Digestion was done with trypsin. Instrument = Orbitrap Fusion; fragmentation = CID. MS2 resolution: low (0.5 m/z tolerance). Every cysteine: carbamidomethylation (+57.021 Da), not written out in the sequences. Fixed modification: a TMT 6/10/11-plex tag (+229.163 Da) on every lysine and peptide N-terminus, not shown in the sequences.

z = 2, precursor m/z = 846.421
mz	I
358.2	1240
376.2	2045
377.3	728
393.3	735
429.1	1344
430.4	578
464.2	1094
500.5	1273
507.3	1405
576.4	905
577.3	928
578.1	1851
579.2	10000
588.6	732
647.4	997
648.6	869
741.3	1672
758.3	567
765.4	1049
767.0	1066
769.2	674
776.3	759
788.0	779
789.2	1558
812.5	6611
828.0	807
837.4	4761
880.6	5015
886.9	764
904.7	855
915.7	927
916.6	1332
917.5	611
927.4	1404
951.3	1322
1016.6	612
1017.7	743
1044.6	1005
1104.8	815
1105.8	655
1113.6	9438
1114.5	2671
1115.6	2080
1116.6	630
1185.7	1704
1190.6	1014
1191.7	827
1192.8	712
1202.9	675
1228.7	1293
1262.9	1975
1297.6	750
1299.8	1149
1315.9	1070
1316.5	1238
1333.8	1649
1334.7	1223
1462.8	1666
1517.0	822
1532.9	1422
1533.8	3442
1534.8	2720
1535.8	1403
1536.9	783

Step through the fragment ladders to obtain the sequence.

Precursor: m/z 846.421; charge: 2+; neutral mass: 1690.827 Da.

The y ions, taken from the C-terminus, build up from water plus a proton (19.018):
y1 376.2: +357.2 = K(+229.16)
y2 507.3: +131.1 = M
y3 578.1: +70.8 = A
y4 741.3: +163.2 = Y
y5 812.5: +71.2 = A
y6 927.4: +114.9 = D
y ion 1113.6: +186.2 = perhaps W, or A + D, or E + G, or S + V (order unknown)
y ion 1228.7: +115.1 = D
y ion 1299.8: +71.1 = A
The last y ion falls 392.0 short of MH+, which corresponds to Y with the terminal +229.16

With a proton (1.007) as the starting point, the b ladder from the N-terminus reads:
b1 393.3: +392.3 = Y with the terminal +229.16
b2 464.2: +70.9 = A
b3 579.2: +115.0 = D
b ion 765.4: +186.2 = perhaps W, or A + D, or E + G, or S + V (order unknown)
b ion 880.6: +115.2 = D
b ion 951.3: +70.7 = A
b ion 1185.7: +234.4 = perhaps A + Y, or F + S, or H + P, or M(+15.99) + S (order unknown)
b ion 1316.5: +130.8 = M
Remaining mass between the last b ion and MH+ - H2O: 357.3 = K(+229.16)

That gives YAD<186.2>DAYAMK; these steps do not settle the rest.

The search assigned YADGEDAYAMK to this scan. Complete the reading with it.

- GE: calculated 186.064, observed 186.2
Total: 1690.828 Da calculated, 1690.827 Da from the precursor.

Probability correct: 99%
Peak identities:
579.2,b3
1113.6,y8
812.5,y5
880.6,b6
837.4,precursor-H2O(2+)
376.2,y1
578.1,y3
1185.7,b9
741.3,y4
507.3,y2
927.4,y6
951.3,b7
1228.7,y9
358.2,y1-H2O
1316.5,b10
1299.8,y10
464.2,b2
765.4,b5
393.3,b1
377.3,y1 iso1